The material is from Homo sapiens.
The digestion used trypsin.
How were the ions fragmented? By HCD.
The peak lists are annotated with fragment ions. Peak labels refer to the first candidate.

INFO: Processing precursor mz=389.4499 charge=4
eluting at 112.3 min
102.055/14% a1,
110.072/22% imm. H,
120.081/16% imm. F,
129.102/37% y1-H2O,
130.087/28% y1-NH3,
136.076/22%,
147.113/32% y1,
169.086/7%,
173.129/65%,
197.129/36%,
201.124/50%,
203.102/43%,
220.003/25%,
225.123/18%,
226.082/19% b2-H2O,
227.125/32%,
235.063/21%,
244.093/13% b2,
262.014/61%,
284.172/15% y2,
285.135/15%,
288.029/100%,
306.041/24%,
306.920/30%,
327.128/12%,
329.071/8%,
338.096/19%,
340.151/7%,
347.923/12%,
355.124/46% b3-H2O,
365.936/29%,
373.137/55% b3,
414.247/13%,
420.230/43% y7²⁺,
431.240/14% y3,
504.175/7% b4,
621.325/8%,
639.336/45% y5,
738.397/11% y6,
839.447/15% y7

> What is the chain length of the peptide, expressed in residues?
13 residues long.

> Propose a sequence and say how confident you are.
ENEMLVTVAHFHK
Probability correct: 99%